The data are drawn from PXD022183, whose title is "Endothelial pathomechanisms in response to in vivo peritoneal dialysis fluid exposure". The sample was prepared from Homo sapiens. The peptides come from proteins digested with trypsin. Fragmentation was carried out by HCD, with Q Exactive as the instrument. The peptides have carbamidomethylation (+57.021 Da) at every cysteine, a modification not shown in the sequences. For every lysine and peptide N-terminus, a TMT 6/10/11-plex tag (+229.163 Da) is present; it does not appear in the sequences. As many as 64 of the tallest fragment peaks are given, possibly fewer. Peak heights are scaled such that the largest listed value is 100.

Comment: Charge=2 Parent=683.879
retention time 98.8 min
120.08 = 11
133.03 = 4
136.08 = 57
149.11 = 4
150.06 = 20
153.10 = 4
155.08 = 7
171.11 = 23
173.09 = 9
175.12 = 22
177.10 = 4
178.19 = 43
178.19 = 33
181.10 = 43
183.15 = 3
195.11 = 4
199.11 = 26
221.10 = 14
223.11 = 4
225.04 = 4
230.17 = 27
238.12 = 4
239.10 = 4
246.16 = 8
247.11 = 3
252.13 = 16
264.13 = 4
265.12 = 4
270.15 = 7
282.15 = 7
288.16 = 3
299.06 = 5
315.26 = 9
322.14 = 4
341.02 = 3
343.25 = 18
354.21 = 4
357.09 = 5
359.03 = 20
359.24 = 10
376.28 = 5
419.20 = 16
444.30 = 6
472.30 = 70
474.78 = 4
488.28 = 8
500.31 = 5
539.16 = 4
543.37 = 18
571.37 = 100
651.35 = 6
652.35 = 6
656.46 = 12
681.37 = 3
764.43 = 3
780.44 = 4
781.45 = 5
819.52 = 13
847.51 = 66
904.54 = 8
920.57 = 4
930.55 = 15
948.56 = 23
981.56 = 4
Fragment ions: 150.06 -> y1 +M, 221.10 -> y2 +A, 322.14 -> y3 +T, 419.20 -> y4 +P, 343.25 -> b1 +I, 472.30 -> b2 +E, 571.37 -> b3 +V, 847.51 -> b5 +LY, 948.56 -> b6 +T, 930.55 -> b6-H2O, 315.26 -> a1, 444.30 -> a2, 543.37 -> a3, 819.52 -> a5, 920.57 -> a6, 155.08 -> TA-H2O internal, 171.11 -> TP-CO internal, 173.09 -> TA internal, 181.10 -> TP-H2O internal, 199.11 -> TP internal, 247.11 -> YT-H2O internal, 252.13 -> PTA-H2O internal, 265.12 -> YT internal, 270.15 -> PTA internal, 136.08 -> Imm-Y, 230.17 -> whole tag
Top hit: IEVLYTPTAM [firm]
Modifications: only the fixed ones
Theoretical neutral mass: 1365.7417 Da
Intensity explained: 67%
Bonds covered: 8 of 9
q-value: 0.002
Source protein: Cell adhesion molecule 3 (CADM3, Q8N126)
Residues: 227-236
Protein's organism: Homo sapiens
Specificity: one end was not made by the enzyme
Residues whose order the peaks leave open: L4-Y5